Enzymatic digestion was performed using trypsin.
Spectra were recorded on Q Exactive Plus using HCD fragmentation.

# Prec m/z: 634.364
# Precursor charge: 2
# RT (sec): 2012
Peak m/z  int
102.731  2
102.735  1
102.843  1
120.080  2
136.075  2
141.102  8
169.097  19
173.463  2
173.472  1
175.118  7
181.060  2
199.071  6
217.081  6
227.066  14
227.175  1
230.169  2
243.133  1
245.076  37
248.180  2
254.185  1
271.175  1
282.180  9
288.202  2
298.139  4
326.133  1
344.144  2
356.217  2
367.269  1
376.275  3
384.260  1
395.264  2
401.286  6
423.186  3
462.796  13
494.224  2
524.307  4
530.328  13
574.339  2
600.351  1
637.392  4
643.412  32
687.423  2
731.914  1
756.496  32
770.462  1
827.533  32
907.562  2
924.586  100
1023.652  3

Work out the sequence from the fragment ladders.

The neutral mass of the precursor (m/z 634.364, 2+) is 1266.713 Da.

y ladder (C-terminus first), start = water + proton (19.018):
y1 175.118: +156.100 = R
y2 288.202: +113.084 = L/I
y3 401.286: +113.084 = L/I
y4 530.328: +129.042 = E
y5 643.412: +113.084 = L/I
y6 756.496: +113.084 = L/I
y7 827.533: +71.037 = A
y8 924.586: +97.053 = P
y9 1023.652: +99.066 = V
MH+ minus the last y ion: 244.07 = a gap consistent with D + E, or M(+15.99) + P

b series, reading in from the N-terminus, initial value a proton (1.007):
b2 245.076: +244.069 = a gap consistent with D + E, or M(+15.99) + P
b3 344.144: +99.068 = V

These singly charged ions give only part of the sequence: {244.069}VPALLELLR. Each L may be isoleucine.

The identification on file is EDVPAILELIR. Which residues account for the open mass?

244.069 = ED (calculated 244.070)
Peptide mass: 1266.718 Da (calculated).

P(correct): 0.99
Matched peaks: y8 (924.586) | b2 (245.076) | y5 (643.412) | y7 (827.533) | y6 (756.496) | PA internal (169.097) | b2-H2O (227.066) | y4 (530.328) | y8 2+ (462.796) | PAI internal (282.180) | PA-CO internal (141.102) | y1 (175.118) | a2 (217.081) | y3 (401.286) | PAILEL internal (637.392) | PAILE internal (524.307) | y9 (1023.652) | b4-H2O (423.186) | ILE internal (356.217) | y8-NH3 (907.562) | b3 (344.144) | PAIL internal (395.264) | y2 (288.202) | b5-H2O (494.224) | b3-H2O (326.133) | y2-NH3 (271.175) | LE internal (243.133) | IL internal (227.175) | y3-NH3 (384.260)